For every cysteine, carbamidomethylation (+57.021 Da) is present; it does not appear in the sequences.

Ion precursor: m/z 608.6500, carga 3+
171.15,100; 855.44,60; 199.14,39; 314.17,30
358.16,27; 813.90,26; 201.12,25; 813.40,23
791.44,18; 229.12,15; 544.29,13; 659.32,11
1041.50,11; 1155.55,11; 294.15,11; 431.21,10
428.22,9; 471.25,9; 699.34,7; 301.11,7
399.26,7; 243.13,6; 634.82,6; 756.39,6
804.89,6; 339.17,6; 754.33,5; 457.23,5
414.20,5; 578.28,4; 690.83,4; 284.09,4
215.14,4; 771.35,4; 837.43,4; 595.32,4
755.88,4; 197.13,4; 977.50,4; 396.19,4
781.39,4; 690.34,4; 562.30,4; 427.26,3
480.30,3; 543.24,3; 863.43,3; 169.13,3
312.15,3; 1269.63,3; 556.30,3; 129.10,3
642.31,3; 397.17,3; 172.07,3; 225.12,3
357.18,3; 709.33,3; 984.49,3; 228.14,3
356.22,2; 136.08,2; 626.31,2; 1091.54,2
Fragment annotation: 129.10: y1-H2O, 169.13: internal PV-CO, 171.15: a2, 172.07: internal NG, 197.13: internal PV, 199.14: b2, 201.12: internal DI-CO, 215.14: internal IE-CO, 225.12: internal IE-H2O, 228.14: internal LN, 229.12: internal DI, 243.13: internal IE, 294.15: y2, 301.11: internal NGE, 312.15: internal PVD, 314.17: b3, 339.17: internal ELN-H2O, 356.22: internal IEL, 357.18: internal ELN, 358.16: internal DIE, 399.26: a4, 414.20: internal ELNG, 427.26: b4, 428.22: y7++, 431.21: y3, 457.23: internal VDIE, 471.25: internal DIEL, 480.30: y4-CH4SO, 544.29: y4, 556.30: b5, 562.30: internal PVDLH, 578.28: y10++, 595.32: y5-CH4SO, 626.31: y11-NH3++, 634.82: y11++, 659.32: y5, 690.34: y12-H2O++, 690.83: y12-NH3++, 699.34: y12++, 709.33: internal PVDLHM[Oxidation], 755.88: y13++, 756.39: y13++ M+1, 781.39: y14-CH4SO++, 791.44: y7-CH4SO, 804.89: y14-NH3++, 813.40: y14++, 813.90: y14++ M+1, 837.43: y7-H2O, 855.44: y7, 977.50: y9-CH4SO, 984.49: y8, 1041.50: y9, 1091.54: y10-CH4SO, 1155.55: y10
Possible peptides:
* VVDIELNGEPVDLHM[Oxidation]K, probability 90%
Chemical formula: C79H130N20O27S | Calculated mass: 1822.9135 Da | Intensity explained: 94% | Bonds covered: 12 of 15 | Protein: Phosphatidate phosphatase LPIN3 (LPIN3, Q9BQK8) | Species: Homo sapiens | Precursor neutral mass: 1822.928 Da

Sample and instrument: Taxonomy: Homo sapiens. Proteolysis: trypsin. Fragmentation was carried out by HCD.